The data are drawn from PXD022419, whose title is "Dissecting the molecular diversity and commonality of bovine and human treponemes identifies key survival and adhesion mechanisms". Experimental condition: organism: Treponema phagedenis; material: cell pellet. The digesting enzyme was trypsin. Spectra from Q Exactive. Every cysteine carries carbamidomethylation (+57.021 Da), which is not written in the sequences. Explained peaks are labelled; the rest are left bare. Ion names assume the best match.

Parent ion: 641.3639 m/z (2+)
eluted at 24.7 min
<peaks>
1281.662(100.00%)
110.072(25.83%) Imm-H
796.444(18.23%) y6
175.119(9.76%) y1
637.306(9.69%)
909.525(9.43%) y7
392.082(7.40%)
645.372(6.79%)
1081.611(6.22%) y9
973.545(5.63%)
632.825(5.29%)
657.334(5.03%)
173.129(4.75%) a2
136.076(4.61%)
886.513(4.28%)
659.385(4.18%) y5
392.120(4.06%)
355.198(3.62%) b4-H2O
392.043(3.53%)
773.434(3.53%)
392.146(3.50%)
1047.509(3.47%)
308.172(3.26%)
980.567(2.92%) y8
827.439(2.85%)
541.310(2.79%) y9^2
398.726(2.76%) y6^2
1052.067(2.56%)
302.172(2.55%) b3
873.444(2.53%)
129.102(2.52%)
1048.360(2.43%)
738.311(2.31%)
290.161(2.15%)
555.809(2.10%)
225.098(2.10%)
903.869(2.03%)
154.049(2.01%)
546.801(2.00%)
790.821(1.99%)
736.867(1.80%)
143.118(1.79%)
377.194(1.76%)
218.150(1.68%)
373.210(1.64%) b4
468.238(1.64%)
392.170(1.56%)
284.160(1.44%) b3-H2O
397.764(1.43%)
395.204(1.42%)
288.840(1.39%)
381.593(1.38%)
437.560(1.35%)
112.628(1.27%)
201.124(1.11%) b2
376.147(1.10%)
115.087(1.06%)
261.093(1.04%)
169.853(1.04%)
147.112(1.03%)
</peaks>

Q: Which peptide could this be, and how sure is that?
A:
1) SLTAIHENLKR (good, 90%)